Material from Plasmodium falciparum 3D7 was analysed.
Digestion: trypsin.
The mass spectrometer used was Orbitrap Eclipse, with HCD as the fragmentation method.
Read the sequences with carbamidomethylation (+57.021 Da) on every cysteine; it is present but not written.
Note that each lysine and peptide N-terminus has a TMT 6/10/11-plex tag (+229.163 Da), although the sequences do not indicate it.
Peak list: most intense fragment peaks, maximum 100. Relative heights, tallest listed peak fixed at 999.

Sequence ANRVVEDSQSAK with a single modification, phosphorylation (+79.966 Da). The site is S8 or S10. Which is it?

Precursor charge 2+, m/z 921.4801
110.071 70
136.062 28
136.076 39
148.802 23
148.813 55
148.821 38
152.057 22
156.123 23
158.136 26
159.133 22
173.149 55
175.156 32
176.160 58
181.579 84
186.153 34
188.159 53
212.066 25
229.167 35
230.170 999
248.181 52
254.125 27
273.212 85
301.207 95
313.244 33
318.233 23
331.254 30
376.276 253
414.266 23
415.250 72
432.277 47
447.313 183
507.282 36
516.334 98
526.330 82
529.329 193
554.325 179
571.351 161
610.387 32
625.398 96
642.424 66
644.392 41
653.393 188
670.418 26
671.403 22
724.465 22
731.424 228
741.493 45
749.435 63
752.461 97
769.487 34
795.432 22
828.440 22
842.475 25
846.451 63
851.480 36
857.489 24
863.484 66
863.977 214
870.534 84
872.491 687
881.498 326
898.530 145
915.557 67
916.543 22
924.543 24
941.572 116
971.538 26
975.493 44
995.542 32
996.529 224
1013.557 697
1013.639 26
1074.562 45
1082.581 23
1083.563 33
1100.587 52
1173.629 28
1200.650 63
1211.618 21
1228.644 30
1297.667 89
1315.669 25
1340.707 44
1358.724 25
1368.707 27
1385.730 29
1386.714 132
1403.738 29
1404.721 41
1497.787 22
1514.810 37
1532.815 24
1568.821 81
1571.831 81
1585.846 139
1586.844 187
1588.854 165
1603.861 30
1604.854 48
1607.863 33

The modified site is S10, giving ANRVVEDSQS(+79.97)AK. What is seen for b8 at 1100.587 and b9 at 1228.644 fits S10 and does not fit S8.

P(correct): 99%
Matched peaks: 230.170 -> tag ion | 1013.557 -> b7 | 872.491 -> prec-H3PO4++ | 881.498 -> b6-NH3 | 376.276 -> y1 | 731.424 -> y5-H3PO4 | 996.529 -> b7-NH3 | 653.393 -> b4-NH3 | 447.313 -> y2 | 554.325 -> b3-NH3 | 571.351 -> b3 | 898.530 -> b6 | 516.334 -> y3-H3PO4 | 752.461 -> b5-NH3 | 301.207 -> b1 | 1297.667 -> b10-H3PO4 | 273.212 -> a1 | 870.534 -> a6 | 415.250 -> b2 | 642.424 -> a4 | 1200.650 -> a9 | 846.451 -> y6-H3PO4 | 1100.587 -> b8 | 741.493 -> a5 | 1074.562 -> y8-H3PO4 | 975.493 -> y7-H3PO4 | 644.392 -> y4-H3PO4 | 507.282 -> b7++ | 769.487 -> b5 | 1083.563 -> b8-NH3 | 995.542 -> b7-H2O | 1228.644 -> b9 | 1173.629 -> y9-H3PO4 | 1368.707 -> b11-H3PO4 | 670.418 -> b4 | 1082.581 -> b8-H2O | 1211.618 -> b9-NH3